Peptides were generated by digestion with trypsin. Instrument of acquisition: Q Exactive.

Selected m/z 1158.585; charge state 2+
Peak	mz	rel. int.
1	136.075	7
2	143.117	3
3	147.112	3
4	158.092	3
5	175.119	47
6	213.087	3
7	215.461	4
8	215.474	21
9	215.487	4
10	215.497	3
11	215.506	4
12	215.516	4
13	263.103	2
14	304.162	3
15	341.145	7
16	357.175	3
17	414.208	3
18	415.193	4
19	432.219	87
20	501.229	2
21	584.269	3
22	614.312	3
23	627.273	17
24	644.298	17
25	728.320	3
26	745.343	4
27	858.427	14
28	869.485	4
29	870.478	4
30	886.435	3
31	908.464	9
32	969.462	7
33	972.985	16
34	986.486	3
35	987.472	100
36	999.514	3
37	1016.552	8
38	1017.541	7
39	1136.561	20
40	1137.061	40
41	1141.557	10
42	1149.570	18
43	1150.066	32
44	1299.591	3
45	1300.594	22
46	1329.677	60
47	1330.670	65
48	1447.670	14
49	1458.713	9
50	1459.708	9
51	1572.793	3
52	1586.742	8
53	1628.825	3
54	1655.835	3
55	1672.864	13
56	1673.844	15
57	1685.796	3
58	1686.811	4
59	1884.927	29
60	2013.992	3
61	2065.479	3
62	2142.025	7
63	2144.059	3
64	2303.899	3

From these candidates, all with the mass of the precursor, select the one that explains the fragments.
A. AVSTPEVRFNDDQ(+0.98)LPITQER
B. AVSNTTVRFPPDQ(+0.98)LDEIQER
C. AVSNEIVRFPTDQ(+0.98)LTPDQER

The answer is C, AVSNEIVRFPTDQ(+0.98)LTPDQER. Ion types: b and y; matched: 5 for A, 7 for B and 20 for C.

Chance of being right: 98%
Annotation:
a2: 143.117
y1-NH3: 158.092
y1: 175.119
internal-PD: 213.087
y2: 304.162
internal-PDQ: 341.145
internal-NEI: 357.175
y3-H2O: 414.208
y3-NH3: 415.193
y3: 432.219
b5: 501.229
b6: 614.312
y5-NH3: 627.273
y5: 644.298
y6-NH3: 728.320
y6: 745.343
y7: 858.427
b8: 869.485
y15++: 908.464
y8-H2O: 969.462
y16++: 972.985
y8: 987.472
b9-NH3: 999.514
b9: 1016.552
precursor-H2O++: 1149.570
precursor-NH3++: 1150.066
y11: 1300.594
b12: 1329.677
b12 isotope: 1330.670
y12: 1447.670
b13: 1458.713
b13 isotope: 1459.708
y13-NH3: 1586.742
b15-NH3: 1655.835
b15: 1672.864
y14-NH3: 1685.796
y14-NH3 isotope: 1686.811
b17: 1884.927
b19: 2142.025